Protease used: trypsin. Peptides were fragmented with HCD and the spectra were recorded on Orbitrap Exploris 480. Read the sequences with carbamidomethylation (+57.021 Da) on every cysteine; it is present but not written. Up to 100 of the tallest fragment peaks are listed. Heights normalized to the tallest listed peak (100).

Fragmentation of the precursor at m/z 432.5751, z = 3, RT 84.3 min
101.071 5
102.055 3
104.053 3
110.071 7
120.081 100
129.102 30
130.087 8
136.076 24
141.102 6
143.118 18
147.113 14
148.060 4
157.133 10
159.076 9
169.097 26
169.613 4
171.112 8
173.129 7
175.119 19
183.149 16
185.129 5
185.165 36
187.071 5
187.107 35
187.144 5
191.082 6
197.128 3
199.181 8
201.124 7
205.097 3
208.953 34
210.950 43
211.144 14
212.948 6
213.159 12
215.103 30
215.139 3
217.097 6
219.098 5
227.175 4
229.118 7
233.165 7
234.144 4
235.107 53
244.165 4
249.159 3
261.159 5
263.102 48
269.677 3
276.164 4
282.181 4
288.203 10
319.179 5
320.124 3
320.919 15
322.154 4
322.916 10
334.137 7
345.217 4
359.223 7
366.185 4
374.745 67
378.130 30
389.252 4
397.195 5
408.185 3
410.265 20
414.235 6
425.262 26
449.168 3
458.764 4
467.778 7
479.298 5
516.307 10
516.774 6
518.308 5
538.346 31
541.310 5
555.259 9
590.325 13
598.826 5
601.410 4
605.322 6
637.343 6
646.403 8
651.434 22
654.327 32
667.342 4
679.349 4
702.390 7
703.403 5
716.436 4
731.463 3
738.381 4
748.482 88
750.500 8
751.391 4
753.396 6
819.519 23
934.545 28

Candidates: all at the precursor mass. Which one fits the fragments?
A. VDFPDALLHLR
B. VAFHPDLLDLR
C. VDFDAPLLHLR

C.

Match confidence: 99%
Fragment matches: 110.071 immonium H, 120.081 immonium F, 141.102 int. AP-CO, 159.076 int. DA-CO, 169.097 int. AP, 175.119 y1, 183.149 int. PL-CO, 187.071 int. DA, 187.107 a2, 199.181 int. LL-CO, 211.144 int. PL, 215.103 b2, 227.175 int. LL, 235.107 int. DF-CO, 263.102 int. DF, 269.677 y4²⁺, 282.181 int. APL, 288.203 y2, 374.745 y6²⁺, 378.130 int. DFD, 410.265 y7²⁺, 425.262 y3, 449.168 int. DFDA, 467.778 y8²⁺, 538.346 y4, 541.310 y9²⁺, 598.826 y10²⁺, 651.434 y5, 731.463 y6-NH3, 748.482 y6, 819.519 y7, 934.545 y8